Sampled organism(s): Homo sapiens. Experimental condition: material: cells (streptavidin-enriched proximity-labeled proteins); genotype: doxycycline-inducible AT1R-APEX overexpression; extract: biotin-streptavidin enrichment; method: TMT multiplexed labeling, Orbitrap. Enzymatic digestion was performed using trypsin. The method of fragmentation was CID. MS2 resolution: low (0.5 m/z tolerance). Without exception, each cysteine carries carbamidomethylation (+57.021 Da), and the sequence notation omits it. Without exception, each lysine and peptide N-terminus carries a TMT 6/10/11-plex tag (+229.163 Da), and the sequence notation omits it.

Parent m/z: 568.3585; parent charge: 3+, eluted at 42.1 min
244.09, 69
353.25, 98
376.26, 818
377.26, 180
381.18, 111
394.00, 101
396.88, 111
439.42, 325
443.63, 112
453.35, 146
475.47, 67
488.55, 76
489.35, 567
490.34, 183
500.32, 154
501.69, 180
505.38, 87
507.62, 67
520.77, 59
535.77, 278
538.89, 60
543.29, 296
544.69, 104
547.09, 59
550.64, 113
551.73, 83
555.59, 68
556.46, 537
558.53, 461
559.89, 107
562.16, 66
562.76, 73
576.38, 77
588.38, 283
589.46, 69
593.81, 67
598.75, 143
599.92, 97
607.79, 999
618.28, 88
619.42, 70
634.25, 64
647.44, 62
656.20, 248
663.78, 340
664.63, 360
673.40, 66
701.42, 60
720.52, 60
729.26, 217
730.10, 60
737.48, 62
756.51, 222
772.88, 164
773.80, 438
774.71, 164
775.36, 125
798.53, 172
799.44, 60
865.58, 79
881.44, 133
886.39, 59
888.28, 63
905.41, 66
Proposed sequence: YRENLPLVLK
Confidence: secure, 99%
Also possible: none close
Formula: C74[13C]8H137N17[15N]2O19
Calculated mass: 1702.0547 Da
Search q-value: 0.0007
Source protein: ATP-binding cassette sub-family C member 5 (ABCC5, O15440)
Protein positions: 1202-1211
Measured neutral mass: 1702.054 Da
Matched peaks: y1 = 376.26, y2 = 489.35, y3 = 588.38, y4 = 701.42, y5 = 798.53, y9++ = 656.20, b4++ = 396.88, b5 = 905.41, b5++ = 453.35, b6++ = 501.69, b7++ = 558.53, b8++ = 607.79, b9++ = 664.63, b4-NH3 = 775.36, y1 isotope = 377.26, y2 isotope = 490.34, y3 isotope = 589.46, y5 isotope = 799.44